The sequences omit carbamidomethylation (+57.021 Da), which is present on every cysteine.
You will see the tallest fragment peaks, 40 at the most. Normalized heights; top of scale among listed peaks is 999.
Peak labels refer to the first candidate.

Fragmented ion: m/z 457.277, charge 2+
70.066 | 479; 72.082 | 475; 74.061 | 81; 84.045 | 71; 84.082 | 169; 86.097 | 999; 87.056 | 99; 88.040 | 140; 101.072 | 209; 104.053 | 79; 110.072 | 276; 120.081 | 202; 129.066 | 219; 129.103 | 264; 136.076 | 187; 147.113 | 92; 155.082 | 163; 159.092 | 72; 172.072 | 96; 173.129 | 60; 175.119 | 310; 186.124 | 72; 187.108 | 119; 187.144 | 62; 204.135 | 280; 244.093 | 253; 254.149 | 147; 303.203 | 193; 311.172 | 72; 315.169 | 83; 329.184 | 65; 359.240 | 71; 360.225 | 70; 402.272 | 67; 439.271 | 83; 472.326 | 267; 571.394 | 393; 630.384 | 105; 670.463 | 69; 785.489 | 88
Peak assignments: 72.082 = V immonium | 86.097 = L/I immonium | 88.040 = D immonium | 101.072 = a2 | 129.066 = b2 | 175.119 = y1 | 244.093 = b3 | 359.240 = y3 | 472.326 = y4 | 571.394 = y5 | 670.463 = y6 | 785.489 = y7
Best candidate: GADVVLLAR
Confidence: confident
Modified residues: none
Elemental formula: C40H72N12O12
Intensity explained: 48%
Bond coverage: 6 of 8
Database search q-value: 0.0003
Protein: Fatty acyl-CoA reductase (acr3, A0ABY3ZE03)
Location: 33-41

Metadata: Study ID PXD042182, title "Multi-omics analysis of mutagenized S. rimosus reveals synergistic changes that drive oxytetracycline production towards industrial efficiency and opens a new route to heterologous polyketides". The biological material was derived from Streptomyces rimosus subsp. rimosus. Conditions of this sample: material: cells. Proteins were digested with trypsin. Which instrument? Q Exactive HF. Note that fragments of known charge are reported as if singly charged.